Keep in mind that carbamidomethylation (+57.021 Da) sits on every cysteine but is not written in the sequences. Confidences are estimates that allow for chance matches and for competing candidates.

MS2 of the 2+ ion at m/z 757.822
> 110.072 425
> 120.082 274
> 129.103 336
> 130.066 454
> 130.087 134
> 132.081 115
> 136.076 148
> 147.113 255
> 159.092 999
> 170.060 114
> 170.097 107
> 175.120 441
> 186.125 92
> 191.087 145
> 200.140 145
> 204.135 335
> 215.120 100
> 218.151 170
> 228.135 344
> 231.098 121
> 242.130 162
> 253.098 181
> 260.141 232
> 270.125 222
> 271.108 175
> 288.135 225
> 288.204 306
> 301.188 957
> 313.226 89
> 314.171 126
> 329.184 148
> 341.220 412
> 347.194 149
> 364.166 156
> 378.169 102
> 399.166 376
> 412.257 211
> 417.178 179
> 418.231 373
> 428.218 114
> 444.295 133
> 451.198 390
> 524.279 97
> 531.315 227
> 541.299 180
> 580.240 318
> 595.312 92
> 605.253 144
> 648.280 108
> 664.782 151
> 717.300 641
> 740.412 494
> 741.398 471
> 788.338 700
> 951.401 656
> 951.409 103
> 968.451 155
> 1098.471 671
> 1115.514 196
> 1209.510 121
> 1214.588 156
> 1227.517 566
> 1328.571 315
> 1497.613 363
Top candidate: WTEFYAHESCGK, high
Molecular formula: C68H91N17O21S; Matched intensity: 53%; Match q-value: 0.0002; Precursor neutral mass: 1513.629 Da; Order not shown by the fragments: none
Ions assigned:
> 110.072 425 (immonium H)
> 120.082 274 (immonium F)
> 129.103 336 (y1-18)
> 130.066 454 (?)
> 130.087 134 (y1-17)
> 132.081 115 (?)
> 136.076 148 (immonium Y)
> 147.113 255 (y1)
> 159.092 999 (immonium W)
> 170.060 114 (?)
> 170.097 107 (?)
> 175.120 441 (?)
> 186.125 92 (y2-18)
> 191.087 145 (?)
> 200.140 145 (?)
> 204.135 335 (y2)
> 215.120 100 (?)
> 218.151 170 (?)
> 228.135 344 (?)
> 231.098 121 (int. TE)
> 242.130 162 (?)
> 253.098 181 (?)
> 260.141 232 (a2)
> 270.125 222 (b2-18)
> 271.108 175 (?)
> 288.135 225 (b2)
> 288.204 306 (?)
> 301.188 957 (?)
> 313.226 89 (?)
> 314.171 126 (?)
> 329.184 148 (?)
> 341.220 412 (?)
> 347.194 149 (?)
> 364.166 156 (y3)
> 378.169 102 (int. TEF)
> 399.166 376 (b3-18)
> 412.257 211 (?)
> 417.178 179 (b3)
> 418.231 373 (?)
> 428.218 114 (?)
> 444.295 133 (?)
> 451.198 390 (y4)
> 524.279 97 (?)
> 531.315 227 (?)
> 541.299 180 (?)
> 580.240 318 (y5)
> 595.312 92 (?)
> 605.253 144 (y10-18^2)
> 648.280 108 (?)
> 664.782 151 (y11^2)
> 717.300 641 (y6)
> 740.412 494 (?)
> 741.398 471 (?)
> 788.338 700 (y7)
> 951.401 656 (y8)
> 951.409 103 (?)
> 968.451 155 (?)
> 1098.471 671 (y9)
> 1115.514 196 (?)
> 1209.510 121 (y10-18)
> 1214.588 156 (?)
> 1227.517 566 (y10)
> 1328.571 315 (y11)
> 1497.613 363 (?)

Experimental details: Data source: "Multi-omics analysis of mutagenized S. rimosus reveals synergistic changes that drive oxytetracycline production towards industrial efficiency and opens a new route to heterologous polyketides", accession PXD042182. Sample origin: Streptomyces rimosus subsp. rimosus. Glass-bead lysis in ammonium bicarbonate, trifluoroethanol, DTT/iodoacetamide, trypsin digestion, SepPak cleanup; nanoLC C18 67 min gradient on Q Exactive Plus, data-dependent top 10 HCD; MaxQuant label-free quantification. Experimental condition: material: cells. The proteins had been digested by trypsin. Peaks come from MaxQuant's processed lists, in which most multiply charged fragments are given as 1+.